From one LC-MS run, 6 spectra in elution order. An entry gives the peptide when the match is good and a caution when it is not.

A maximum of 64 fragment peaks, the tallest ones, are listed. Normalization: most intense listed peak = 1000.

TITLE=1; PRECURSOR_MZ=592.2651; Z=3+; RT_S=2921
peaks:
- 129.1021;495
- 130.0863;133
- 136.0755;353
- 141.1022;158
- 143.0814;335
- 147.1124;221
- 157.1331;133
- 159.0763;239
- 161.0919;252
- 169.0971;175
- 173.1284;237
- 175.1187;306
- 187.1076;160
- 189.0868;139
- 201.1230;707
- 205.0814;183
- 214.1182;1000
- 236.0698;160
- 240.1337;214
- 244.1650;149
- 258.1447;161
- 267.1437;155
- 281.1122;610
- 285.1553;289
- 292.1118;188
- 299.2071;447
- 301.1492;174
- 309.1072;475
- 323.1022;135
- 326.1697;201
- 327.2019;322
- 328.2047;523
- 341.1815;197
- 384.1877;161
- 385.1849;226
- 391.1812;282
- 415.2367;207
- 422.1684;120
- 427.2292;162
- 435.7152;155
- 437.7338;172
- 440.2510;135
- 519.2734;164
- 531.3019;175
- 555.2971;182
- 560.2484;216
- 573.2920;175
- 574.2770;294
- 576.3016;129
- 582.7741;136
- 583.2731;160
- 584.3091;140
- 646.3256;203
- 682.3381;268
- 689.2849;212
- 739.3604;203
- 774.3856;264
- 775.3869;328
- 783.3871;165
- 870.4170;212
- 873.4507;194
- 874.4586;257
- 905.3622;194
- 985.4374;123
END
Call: KQM(+57.02)DETDSTYDKEK
Confidence: 35%
Lower-ranked matches: KQMD(+57.02)ETDSTYDKEK - 30%; other - 35%
Annotated peaks for the leading candidate: 129.10 is y1-H2O | 130.09 is y1-NH3 | 136.08 is imm Y | 147.11 is y1 | 240.13 is b2-NH3 | 258.14 is y2-H2O | 435.72 is y7 2+ | 519.27 is y4 | 560.25 is b4 | 682.34 is y5 | 689.28 is b5 | 783.39 is y6 | 870.42 is y7 | 905.36 is b7 | 985.44 is y8

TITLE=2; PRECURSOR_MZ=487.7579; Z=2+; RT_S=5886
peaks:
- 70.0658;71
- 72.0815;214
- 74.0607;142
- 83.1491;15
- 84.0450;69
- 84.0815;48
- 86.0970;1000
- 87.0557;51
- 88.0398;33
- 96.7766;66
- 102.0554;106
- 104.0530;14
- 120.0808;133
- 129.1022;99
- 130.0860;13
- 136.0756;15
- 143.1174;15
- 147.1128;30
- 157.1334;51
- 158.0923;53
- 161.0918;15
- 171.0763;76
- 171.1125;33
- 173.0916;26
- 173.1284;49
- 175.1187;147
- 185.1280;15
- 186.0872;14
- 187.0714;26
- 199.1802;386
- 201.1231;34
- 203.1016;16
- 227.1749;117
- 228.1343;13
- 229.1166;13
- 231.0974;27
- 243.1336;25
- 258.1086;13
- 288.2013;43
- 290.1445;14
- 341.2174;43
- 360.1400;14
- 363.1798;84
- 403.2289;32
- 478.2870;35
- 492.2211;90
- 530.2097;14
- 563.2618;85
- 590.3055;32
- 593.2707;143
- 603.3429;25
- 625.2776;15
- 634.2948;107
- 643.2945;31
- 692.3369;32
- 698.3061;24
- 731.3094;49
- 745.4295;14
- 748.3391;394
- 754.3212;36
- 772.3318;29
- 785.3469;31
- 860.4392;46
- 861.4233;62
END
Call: LLNAC(+57.02)LDR
Confidence: 99%
Mods: carbamidomethylation on C5
Chemical formula: C40H71N13O13S
Mass error: -0.3 ppm
Peptide ends: one end was not made by the enzyme
Annotated peaks: 86.10 is imm L/I | 87.06 is imm N | 88.04 is imm D | 158.09 is y1-NH3 | 175.12 is y1 | 186.09 is internal NA | 199.18 is a2 | 201.12 is internal LD-CO | 227.17 is b2 | 228.13 is internal LN | 229.12 is internal LD | 290.14 is y2 | 341.22 is b3 | 403.23 is y3 | 563.26 is y4 | 634.29 is y5 | 731.31 is y6-NH3 | 748.34 is y6 | 861.42 is y7

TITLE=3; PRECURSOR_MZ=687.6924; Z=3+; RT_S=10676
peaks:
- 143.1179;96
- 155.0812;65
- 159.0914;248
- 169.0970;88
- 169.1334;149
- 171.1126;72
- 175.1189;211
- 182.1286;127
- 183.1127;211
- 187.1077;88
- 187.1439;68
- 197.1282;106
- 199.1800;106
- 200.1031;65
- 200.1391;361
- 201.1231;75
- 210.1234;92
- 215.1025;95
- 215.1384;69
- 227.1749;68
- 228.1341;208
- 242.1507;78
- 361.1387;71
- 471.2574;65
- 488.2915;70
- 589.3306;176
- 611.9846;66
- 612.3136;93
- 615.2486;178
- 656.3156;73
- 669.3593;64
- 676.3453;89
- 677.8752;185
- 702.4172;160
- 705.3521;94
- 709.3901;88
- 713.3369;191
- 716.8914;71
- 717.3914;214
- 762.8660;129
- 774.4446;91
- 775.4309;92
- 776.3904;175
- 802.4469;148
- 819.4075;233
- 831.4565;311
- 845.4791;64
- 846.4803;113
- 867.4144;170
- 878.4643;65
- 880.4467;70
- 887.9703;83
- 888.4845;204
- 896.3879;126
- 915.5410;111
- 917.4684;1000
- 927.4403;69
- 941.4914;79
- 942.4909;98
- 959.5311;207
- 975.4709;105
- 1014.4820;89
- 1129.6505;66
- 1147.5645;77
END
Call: QVPVLVDGDQVIADSSAVAR, carrying a sodium ion in place of a proton (+21.982 Da) at an undetermined site
Confidence: 40%
Lower-ranked matches: other - 60%
Annotated peaks: 175.12 is y1 | 200.14 is a2 | 210.12 is b2-H2O | 228.13 is b2 | 242.15 is internal AVA | 611.98 is y18 3+ | 612.31 is y18 3+ isotope | 705.35 is y7 | 713.34 is y14 2+ | 762.87 is y15 2+ | 776.39 is y8 | 819.41 is y16 2+ | 917.47 is y18 2+

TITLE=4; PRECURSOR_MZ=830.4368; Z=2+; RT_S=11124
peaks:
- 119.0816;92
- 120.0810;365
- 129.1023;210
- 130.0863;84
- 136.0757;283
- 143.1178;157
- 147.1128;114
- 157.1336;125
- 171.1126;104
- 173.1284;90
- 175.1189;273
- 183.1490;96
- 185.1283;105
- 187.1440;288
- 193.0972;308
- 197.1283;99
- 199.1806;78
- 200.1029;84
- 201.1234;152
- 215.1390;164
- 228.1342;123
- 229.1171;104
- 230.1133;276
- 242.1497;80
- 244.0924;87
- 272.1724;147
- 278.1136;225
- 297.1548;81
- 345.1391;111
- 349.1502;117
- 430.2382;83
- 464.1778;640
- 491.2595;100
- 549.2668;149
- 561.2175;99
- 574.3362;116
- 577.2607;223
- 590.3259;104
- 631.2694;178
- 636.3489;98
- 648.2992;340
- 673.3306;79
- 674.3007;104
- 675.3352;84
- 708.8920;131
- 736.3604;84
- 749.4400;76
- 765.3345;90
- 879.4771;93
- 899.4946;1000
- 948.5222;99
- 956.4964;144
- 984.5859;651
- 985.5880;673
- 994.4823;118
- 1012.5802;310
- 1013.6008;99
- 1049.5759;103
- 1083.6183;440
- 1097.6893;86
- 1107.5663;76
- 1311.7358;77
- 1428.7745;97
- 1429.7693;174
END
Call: (+57.02)-YGADIALPLDQLSAR
Confidence: 70%
Lower-ranked matches: other - 30%
Annotated peaks: 136.08 is imm Y | 175.12 is y1 | 193.10 is a1 | 244.09 is internal GAD | 278.11 is b2 | 349.15 is b3 | 464.18 is b4 | 549.27 is a5 | 574.34 is y5 | 577.26 is b5 | 648.30 is b6 | 899.49 is y8 | 1012.58 is y9 | 1083.62 is y10 | 1311.74 is y12

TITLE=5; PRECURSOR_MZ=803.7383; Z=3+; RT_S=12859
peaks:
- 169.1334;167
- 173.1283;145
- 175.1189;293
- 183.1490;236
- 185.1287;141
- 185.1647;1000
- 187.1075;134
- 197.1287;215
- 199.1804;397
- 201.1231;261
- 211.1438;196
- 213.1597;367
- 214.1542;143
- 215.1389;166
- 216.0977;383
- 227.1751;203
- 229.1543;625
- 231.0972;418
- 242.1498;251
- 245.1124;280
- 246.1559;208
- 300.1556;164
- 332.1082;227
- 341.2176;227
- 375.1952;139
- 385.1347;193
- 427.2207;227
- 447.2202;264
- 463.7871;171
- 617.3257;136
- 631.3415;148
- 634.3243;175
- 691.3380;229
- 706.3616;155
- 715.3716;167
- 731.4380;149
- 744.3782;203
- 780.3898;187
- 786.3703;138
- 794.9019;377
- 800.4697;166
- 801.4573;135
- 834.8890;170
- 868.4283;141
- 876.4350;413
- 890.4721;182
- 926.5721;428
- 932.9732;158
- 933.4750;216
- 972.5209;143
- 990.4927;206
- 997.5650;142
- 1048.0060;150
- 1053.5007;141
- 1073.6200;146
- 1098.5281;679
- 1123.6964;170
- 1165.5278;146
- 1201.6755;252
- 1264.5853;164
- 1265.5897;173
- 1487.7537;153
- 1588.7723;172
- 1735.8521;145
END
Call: LVQNDTYTSIHVEKYEIEAR via the M+1 peak
Confidence: 75%
Lower-ranked matches: other - 25%
Annotated peaks: 175.12 is y1 | 185.16 is a2 | 213.16 is b2 | 246.16 is y2 | 341.22 is b3 | 375.20 is y3 | 617.33 is y5 | 780.39 is y6 | 890.47 is y7-H2O | 1098.53 is y18 2+

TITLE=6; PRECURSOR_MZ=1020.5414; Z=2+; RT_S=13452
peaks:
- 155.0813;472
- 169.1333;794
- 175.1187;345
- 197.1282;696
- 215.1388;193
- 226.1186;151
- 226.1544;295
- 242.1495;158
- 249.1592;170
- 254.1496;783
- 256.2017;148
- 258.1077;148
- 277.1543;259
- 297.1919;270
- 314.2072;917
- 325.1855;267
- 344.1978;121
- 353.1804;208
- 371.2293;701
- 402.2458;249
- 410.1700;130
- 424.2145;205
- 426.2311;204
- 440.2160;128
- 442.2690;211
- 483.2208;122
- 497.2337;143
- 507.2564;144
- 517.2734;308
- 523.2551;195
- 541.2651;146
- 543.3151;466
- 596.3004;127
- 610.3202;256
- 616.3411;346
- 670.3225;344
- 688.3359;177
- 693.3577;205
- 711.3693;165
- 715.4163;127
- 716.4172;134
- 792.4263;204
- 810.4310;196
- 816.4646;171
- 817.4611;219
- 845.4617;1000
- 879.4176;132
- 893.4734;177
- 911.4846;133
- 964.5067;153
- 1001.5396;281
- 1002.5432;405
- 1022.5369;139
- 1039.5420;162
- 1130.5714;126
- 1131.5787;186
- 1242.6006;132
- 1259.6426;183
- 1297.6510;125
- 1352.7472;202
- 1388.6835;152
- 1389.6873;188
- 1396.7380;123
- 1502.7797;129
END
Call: LYYTFPVGENLTVTAGPVV
Confidence: 99%
Mods: none
Chemical formula: C97H146N20O28
Mass error: +3.3 ppm
Peptide ends: one end was not made by the enzyme
Annotated peaks: 226.12 is internal AGP | 249.16 is a2 | 254.15 is internal PVG | 277.15 is b2 | 314.21 is y3 | 325.19 is internal AGPV | 344.20 is internal FPV | 371.23 is y4 | 440.22 is b3 | 442.27 is y5 | 497.23 is internal PVGEN | 523.26 is b4-H2O | 541.27 is b4 | 543.32 is y6 | 610.32 is internal PVGENL | 670.32 is b5-H2O | 688.34 is b5 | 1297.65 is b11 | 1352.75 is y14

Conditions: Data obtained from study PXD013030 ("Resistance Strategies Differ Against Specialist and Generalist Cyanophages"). Sample conditions: organism: Synechococcus; treatment: cyanophage infection. The peptides result from digestion with trypsin. Measured on Q Exactive (HCD).